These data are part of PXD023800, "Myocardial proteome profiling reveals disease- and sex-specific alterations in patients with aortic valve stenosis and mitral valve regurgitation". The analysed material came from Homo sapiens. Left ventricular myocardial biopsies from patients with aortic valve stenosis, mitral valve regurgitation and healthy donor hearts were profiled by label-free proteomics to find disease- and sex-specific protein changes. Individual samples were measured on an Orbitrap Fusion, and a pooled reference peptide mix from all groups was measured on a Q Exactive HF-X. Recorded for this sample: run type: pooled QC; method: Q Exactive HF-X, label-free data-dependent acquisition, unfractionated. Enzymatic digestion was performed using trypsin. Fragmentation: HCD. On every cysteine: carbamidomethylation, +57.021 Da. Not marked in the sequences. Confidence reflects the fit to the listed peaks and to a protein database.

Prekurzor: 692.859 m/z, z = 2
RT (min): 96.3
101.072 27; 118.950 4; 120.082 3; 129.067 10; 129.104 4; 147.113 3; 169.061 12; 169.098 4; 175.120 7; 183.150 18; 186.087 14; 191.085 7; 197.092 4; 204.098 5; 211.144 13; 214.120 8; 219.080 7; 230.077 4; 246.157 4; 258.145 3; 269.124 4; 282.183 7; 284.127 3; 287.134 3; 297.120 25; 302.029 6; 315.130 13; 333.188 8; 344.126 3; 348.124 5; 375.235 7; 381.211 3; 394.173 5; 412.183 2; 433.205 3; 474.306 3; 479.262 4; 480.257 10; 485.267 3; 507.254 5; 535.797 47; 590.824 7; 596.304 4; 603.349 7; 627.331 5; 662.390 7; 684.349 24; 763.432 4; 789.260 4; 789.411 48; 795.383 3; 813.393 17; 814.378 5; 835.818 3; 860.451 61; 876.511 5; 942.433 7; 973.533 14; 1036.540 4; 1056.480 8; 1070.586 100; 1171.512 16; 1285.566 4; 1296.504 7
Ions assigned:
175.120: y(1)
375.235: y(3)
474.306: y(4)
603.349: y(5)
789.411: y(7)
860.451: y(8)
973.533: y(9)
1070.586: y(10)
535.797: y(10)^2+
315.130: b(3)
412.183: b(4)
596.304: b(6)
590.824: y(11)-H2O^2+
169.061: b(2)-H2O
297.120: b(3)-H2O
394.173: b(4)-H2O
507.254: b(5)-H2O
287.134: a(3)
684.349: p-NH3^2+
129.067: int(AG)
183.150: int(PL-CO)
186.087: int(GQ)
211.144: int(PL)
282.183: int(PLA)
101.072: immonium Q
Peptide call: EGQPLAGEEVSIR, high
PTMs: none | Calculated monoisotopic mass: 1383.6994 Da | Intensity explained: 70% | Cleavages seen: 8 of 12 | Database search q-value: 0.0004 | Protein: Myosin-binding protein C, cardiac-type (MYBPC3, Q14896) | Location: 1010-1022 | Species: Homo sapiens | Observed mass: 1383.703 Da | Residues the ladder does not order: E1-Q3, G7-E8, S11-I12